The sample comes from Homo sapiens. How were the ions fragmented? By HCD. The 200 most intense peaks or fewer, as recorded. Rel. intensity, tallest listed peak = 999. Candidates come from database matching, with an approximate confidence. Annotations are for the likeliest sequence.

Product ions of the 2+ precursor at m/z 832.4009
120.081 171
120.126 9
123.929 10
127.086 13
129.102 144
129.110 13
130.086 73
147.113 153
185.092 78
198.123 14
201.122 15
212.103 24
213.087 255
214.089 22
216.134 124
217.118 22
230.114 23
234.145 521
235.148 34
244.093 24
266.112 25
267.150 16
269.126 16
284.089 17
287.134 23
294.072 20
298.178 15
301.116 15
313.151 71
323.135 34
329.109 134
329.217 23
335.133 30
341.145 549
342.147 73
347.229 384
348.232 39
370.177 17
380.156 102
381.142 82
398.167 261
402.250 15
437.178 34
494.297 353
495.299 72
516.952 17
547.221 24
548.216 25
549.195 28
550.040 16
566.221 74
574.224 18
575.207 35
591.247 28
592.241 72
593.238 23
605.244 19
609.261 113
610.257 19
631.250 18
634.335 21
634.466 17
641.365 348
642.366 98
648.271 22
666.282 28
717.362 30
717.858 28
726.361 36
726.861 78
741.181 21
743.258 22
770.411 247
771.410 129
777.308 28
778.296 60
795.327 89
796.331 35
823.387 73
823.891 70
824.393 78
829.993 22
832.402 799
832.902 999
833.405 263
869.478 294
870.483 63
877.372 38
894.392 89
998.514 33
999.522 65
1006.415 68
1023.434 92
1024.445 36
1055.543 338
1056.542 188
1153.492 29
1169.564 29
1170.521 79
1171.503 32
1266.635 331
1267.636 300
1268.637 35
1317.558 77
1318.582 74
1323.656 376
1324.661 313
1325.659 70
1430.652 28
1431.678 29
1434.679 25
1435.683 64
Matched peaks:
147.113 y1 +K
234.145 y2 +S
347.229 y3 +L
494.297 y4 +F
641.365 y5 +F
770.411 y6 +E
869.478 y7 +V
998.514 y8 +E
1055.543 y9 +G
1266.635 y11 +PN
1323.656 y12 +G
726.361 y13^2+ +Q
213.087 b2 +PD
341.145 b3 +Q
398.167 b4 +G
609.261 b6 +PN
666.282 b7 +G
795.327 b8 +E
894.392 b9 +V
1023.434 b10 +E
1430.652 b13 +FFL
129.102 y1-18
130.086 y1-17
216.134 y2-18
217.118 y2-17
329.217 y3-18
1434.679 y13-17
717.362 y13-18^2+
323.135 b3-18
380.156 b4-18
381.142 b4-17
591.247 b6-18
592.241 b6-17
648.271 b7-18
777.308 b8-18
778.296 b8-17
877.372 b9-17
1006.415 b10-17
185.092 a2
313.151 a3
823.387 precursor-18^2+
832.402 precursor^2+
201.122 int LS
212.103 int PN
244.093 int DQ
269.126 int GPN
301.116 int DQG
120.081 imm F
214.089 b2 isotope
235.148 y2 isotope
342.147 b3 isotope
348.232 y3 isotope
495.299 y4 isotope
642.366 y5 isotope
717.858 y13-18^2+ isotope
771.410 y6 isotope
796.331 b8 isotope
823.891 precursor-18^2+ isotope
824.393 precursor-18^2+ 2nd isotope
832.902 precursor^2+ isotope
833.405 precursor^2+ 2nd isotope
870.483 y7 isotope
1024.445 b10 isotope
1056.542 y9 isotope
1267.636 y11 isotope
1268.637 y11 2nd isotope
1324.661 y12 isotope
1325.659 y12 2nd isotope
Putative IDs: {"PDQGPNGEVEFFLSK": 0.99}
PTMs: none; Molecular formula: C75H110N18O25; Calculated monoisotopic mass: 1662.7890 Da; Precursor error: -1.0 ppm; Cleavages seen: 12 of 14; Species: Homo sapiens; Observed mass: 1662.787 Da